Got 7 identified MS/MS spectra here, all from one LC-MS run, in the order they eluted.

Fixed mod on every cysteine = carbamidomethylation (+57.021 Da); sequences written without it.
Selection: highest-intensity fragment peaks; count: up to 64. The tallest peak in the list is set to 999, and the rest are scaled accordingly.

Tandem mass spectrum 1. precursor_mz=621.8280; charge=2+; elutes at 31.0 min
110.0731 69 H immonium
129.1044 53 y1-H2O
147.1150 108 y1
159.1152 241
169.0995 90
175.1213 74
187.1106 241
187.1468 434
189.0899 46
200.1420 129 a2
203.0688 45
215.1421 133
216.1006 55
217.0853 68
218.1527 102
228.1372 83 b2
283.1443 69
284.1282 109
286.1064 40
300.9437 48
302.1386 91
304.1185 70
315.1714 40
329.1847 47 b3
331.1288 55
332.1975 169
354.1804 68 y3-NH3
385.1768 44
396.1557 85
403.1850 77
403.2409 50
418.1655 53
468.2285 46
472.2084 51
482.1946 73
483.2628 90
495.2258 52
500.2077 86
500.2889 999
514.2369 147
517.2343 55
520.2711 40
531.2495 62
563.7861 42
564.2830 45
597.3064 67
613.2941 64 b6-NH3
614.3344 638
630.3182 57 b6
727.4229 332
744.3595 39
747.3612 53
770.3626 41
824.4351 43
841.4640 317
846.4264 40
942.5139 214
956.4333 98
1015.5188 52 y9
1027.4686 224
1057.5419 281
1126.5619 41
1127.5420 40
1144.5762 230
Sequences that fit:
1) NLTTEAELHSK	good
PTMs: none
Bonds covered: 4 of 10
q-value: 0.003
Observed mass: 1241.641 Da
Probably mixed in: VSDTNLNPANAK [z=2] - b2 187.1106, y2 218.1527, b3 302.1386, y3 332.1975, b4 403.1850, y5 500.2889, b5 517.2343, y6 614.3344, y7 727.4229, b7 744.3595, y8 841.4640, y9 942.5139, y10 1057.5419, y11 1144.5762

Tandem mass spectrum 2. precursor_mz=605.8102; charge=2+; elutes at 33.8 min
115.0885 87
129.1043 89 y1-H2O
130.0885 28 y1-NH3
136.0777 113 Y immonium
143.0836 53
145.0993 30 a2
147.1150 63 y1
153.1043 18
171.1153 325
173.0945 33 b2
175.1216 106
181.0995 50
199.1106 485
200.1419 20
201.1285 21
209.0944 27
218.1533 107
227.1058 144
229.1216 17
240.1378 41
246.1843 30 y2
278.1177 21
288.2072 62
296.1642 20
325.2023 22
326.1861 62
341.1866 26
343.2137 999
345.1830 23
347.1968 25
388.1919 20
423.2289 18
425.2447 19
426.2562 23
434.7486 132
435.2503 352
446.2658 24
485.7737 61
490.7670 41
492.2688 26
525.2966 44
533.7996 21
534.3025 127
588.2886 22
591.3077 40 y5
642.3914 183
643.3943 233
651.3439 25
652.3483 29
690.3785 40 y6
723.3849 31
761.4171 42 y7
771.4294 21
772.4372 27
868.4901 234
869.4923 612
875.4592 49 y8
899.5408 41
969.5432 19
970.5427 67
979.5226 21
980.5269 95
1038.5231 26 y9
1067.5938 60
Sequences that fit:
1) ATYNAVETDVK	good
PTMs: none
Bonds covered: 7 of 10
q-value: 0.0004
Organism: Brochothrix thermosphacta
Observed mass: 1209.606 Da
Probably mixed in: AAPTPEPVVEAK [z=2] - b2 143.0836, y2 218.1533, b3 240.1378, b4 341.1866, y3 347.1968, y4 446.2658, y6 642.3914, y8 868.4901, y9 969.5432

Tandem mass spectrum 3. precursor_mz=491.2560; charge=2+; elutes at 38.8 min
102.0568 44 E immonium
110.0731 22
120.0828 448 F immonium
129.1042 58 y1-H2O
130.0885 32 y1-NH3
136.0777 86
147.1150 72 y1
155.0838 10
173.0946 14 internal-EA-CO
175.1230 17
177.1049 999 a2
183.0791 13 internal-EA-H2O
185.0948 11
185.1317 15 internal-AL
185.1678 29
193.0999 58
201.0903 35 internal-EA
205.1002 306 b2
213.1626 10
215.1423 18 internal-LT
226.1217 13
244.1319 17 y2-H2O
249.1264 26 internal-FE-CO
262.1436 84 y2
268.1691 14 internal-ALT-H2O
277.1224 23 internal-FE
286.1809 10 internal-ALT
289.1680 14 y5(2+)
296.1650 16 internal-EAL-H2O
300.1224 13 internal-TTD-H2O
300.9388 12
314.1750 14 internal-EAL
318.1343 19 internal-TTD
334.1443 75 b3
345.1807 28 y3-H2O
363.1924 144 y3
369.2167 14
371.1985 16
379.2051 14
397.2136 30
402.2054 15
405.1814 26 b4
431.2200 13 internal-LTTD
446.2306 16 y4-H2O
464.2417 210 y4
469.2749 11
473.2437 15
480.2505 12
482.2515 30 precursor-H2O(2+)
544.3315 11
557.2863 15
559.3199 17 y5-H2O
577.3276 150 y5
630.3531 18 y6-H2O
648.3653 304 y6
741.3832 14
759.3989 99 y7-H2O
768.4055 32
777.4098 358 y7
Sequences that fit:
1) GFEALTTDK	firm
PTMs: none
Bonds covered: 7 of 8
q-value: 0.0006
Organism: Brochothrix thermosphacta
Observed mass: 980.497 Da

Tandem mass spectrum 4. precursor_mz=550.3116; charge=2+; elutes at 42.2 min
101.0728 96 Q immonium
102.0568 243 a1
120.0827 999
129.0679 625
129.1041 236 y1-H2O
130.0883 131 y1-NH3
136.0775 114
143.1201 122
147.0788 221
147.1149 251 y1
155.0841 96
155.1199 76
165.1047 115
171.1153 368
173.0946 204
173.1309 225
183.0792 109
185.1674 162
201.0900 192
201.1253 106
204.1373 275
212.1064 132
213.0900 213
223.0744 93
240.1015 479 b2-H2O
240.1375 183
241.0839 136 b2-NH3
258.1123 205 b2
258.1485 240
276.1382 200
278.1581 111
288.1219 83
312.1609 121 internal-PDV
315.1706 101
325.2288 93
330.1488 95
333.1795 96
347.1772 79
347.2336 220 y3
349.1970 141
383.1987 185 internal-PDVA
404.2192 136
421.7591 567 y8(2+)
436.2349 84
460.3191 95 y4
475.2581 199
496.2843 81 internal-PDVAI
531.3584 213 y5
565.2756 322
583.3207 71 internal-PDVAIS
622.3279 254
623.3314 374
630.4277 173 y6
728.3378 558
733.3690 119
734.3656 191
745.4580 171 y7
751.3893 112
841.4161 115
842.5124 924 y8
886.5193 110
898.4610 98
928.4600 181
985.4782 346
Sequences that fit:
1) EQPDVAISIK	firm
PTMs: none
Bonds covered: 7 of 9
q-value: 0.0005
Organism: Brochothrix thermosphacta
Observed mass: 1098.609 Da
Probably mixed in: LGSLYSEAMK [z=2] - b2 171.1153, b3 258.1485, y2 278.1581, y3 349.1970, y5 565.2756, y6 728.3378, y8 928.4600, y9 985.4782

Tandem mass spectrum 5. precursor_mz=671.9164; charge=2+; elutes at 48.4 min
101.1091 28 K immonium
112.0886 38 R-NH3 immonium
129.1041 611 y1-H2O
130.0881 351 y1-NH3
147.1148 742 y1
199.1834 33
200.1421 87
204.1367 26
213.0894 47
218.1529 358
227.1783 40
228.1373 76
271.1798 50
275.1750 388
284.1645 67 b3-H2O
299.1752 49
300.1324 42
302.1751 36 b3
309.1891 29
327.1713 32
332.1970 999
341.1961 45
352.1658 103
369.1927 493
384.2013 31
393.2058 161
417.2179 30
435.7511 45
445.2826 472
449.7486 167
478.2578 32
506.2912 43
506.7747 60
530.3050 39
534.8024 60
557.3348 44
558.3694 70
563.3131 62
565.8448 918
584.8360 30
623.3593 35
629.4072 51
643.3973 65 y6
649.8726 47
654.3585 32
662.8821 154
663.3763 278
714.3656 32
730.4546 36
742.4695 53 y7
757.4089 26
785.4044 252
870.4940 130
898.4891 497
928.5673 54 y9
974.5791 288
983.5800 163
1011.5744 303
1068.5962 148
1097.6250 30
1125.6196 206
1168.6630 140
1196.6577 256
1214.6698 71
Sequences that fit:
1) STLLSVVTAARPK	good
PTMs: none
Bonds covered: 5 of 12
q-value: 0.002
Observed mass: 1341.818 Da

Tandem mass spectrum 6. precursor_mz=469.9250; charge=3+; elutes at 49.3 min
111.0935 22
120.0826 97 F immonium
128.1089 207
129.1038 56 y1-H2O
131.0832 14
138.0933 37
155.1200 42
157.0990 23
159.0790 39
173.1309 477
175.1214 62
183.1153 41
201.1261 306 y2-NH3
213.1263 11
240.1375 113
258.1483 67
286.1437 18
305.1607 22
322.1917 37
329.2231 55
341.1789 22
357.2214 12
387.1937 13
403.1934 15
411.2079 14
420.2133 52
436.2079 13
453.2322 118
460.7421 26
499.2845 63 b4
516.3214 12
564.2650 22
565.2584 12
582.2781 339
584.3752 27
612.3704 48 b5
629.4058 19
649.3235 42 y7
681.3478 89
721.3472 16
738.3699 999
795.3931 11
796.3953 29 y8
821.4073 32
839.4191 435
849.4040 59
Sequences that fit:
1) RGVWIFGTDASAK	good
PTMs: none
Bonds covered: 3 of 12
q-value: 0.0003
Organism: Brochothrix thermosphacta
Observed mass: 1406.753 Da

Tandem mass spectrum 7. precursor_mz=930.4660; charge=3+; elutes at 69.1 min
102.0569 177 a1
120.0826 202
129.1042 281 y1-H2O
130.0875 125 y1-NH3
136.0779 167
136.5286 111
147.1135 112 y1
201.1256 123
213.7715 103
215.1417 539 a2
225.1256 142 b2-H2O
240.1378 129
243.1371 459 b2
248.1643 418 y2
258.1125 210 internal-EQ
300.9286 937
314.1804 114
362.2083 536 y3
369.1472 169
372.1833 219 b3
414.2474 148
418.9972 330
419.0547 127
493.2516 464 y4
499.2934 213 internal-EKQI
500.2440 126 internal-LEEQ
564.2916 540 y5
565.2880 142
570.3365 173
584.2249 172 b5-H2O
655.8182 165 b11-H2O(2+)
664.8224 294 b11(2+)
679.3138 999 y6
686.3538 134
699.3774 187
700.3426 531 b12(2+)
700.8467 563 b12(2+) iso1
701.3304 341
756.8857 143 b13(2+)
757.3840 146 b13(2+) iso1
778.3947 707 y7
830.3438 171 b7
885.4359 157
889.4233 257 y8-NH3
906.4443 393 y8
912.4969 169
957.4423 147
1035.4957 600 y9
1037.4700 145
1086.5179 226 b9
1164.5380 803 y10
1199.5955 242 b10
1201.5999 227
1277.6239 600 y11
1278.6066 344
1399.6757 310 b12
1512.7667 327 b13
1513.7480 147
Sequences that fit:
1) EIEDDVEKQIEAILEEQVDAMNTK	firm
PTMs: none
Bonds covered: 18 of 23
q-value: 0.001
Organism: Brochothrix thermosphacta
Observed mass: 2788.376 Da

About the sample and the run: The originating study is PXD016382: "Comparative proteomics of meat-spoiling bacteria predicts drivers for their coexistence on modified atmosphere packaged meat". Sample conditions: material: bacterial cells; medium: meat simulation medium; time: exponential growth phase. Peptides were produced with trypsin as the protease. Which instrument and fragmentation? Q Exactive HF-X and HCD.